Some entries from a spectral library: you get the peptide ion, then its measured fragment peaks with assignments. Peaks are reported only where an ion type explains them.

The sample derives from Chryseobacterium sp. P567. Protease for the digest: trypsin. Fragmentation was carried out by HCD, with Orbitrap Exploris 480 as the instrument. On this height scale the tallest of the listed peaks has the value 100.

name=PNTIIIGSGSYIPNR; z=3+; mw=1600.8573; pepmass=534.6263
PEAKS
386.214[100] "y3"
136.075[58] "Imm-Y"
313.150[34] "b3"
426.234[31] "b4"
499.298[28] "y4"
539.318[27] "b5"
175.119[24] "y1"
369.187[23] "y3-NH3"
662.361[23] "y5"
212.103[22] "b2"
295.140[17] "b3-H2O"
408.224[16] "b4-H2O"
950.466[15] "y9"
806.413[13] "y7"
749.393[11] "y6"
398.239[10] "a4"
193.611[9] "y3²⁺"
272.135[8] "y2-NH3"
932.456[7] "y9-H2O"
223.107[7] "SY-CO internal"
145.060[7] "GS internal"
521.307[6] "b5-H2O"
511.324[6] "a5"
289.161[5] "y2"
290.113[5] "GSY-H2O internal"
184.108[4] "a2"
893.444[4] "y8"
368.204[4] "y3-H2O"
652.402[4] "b6"
117.065[4] "GS-CO internal"
251.101[4] "SY internal"
215.139[3] "TI internal"
158.092[3] "y1-NH3"
216.098[3] "NT internal"
522.294[2] "b5-NH3"
482.271[2] "y4-NH3"
112.087[2] "Imm-R-NH3"
875.438[2] "y8-H2O"
308.123[2] "GSY internal"
1045.544[2] "y10-H2O"
Posterior probability: 0.99

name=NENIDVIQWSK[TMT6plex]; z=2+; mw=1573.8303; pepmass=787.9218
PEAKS
230.170[100] "intact tag"
376.276[75] "y1"
463.308[67] "y2"
777.445[64] "y4"
649.387[62] "y3"
890.529[61] "y5"
244.093[57] "b2"
159.092[48] "Imm-W"
358.136[39] "b3"
1104.624[37] "y7"
760.421[24] "y4-NH3"
989.598[16] "y6"
343.162[16] "NID internal"
569.218[14] "b5-NH3"
216.098[13] "a2"
1217.710[12] "y8"
600.356[12] "y8-H2O²⁺"
226.082[12] "b2-H2O"
228.135[11] "NI internal"
200.139[11] "NI-CO internal"
586.246[9] "b5"
759.435[9] "y4-H2O"
341.109[8] "b3-NH3"
Posterior probability: 0.99

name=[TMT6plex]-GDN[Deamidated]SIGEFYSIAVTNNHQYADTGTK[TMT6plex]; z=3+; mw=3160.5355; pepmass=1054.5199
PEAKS
517.245[100] "b3"
984.518[47] "y7"
635.393[40] "y4"
821.456[32] "y6"
110.071[27] "Imm-H"
230.170[26] "intact tag"
903.426[24] "b7"
376.276[22] "y1"
402.219[21] "b2"
136.076[20] "Imm-Y"
750.418[19] "y5"
1112.577[18] "y8"
120.081[18] "Imm-F"
1050.490[18] "b8"
534.345[15] "y3"
1485.713[12] "b12+i"
1300.589[11] "b10"
1282.576[11] "b10-H2O"
604.278[11] "b4"
625.820[10] "y9²⁺+i"
717.360[10] "b5"
1579.765[9] "y12+i"
1095.559[9] "y8-NH3"
1090.019[8] "b18²⁺+i"
1250.630[8] "y9+i"
1484.714[8] "b12"
1214.560[8] "b9+i"
1213.559[7] "b9"
1584.777[7] "b13+i"
625.321[7] "y9²⁺"
1414.679[7] "b11+i"
1249.636[7] "y9"
477.324[6] "y2"
1583.772[6] "b13"
266.125[6] "HQ internal"
1048.846[6] "parent-NH3³⁺"
1413.676[6] "b11"
774.383[5] "b6"
1578.771[5] "y12"
252.109[5] "NH internal"
1089.517[4] "b18²⁺"
Posterior probability: 0.99